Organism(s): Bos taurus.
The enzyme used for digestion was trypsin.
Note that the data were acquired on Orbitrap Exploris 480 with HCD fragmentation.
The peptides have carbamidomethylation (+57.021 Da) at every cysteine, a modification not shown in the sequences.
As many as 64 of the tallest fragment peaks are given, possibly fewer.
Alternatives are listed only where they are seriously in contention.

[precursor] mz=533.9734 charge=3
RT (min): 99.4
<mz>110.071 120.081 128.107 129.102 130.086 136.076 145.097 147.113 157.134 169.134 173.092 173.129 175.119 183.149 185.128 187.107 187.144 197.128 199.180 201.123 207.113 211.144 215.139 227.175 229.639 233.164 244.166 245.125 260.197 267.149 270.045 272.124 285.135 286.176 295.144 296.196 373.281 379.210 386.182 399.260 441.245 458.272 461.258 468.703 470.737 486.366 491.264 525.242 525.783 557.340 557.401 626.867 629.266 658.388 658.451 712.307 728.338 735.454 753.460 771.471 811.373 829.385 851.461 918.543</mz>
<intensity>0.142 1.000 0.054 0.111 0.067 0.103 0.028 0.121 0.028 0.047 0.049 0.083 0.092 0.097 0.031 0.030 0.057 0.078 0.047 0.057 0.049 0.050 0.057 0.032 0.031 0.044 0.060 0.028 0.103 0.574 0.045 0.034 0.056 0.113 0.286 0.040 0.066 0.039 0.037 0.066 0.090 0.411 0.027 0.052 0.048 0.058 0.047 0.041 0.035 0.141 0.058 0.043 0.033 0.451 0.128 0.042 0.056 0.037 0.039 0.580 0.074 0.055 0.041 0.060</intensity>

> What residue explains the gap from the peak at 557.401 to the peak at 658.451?
Difference 101.050, in line with threonine (T) (residue mass 101.048).

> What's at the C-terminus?
K = lysine.

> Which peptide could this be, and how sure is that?
VTFHNETITAIILK (prob. 99%)

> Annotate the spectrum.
{"110.071": "imm(H)", "120.081": "imm(F)", "129.102": "y1-H2O", "130.086": "y1-NH3", "147.113": "y1", "173.129": "a2", "187.144": "y3++", "201.123": "b2", "260.197": "y2", "286.176": "int ITA", "373.281": "y3", "386.182": "int TFH", "399.260": "int ITAI", "486.366": "y4", "557.401": "y5", "626.867": "y11++", "658.451": "y6", "728.338": "b6", "811.373": "b7-H2O", "829.385": "b7"}

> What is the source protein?
Transmembrane protein 63B (TMEM63B, A0AAA9TDC3), residues 351 to 364.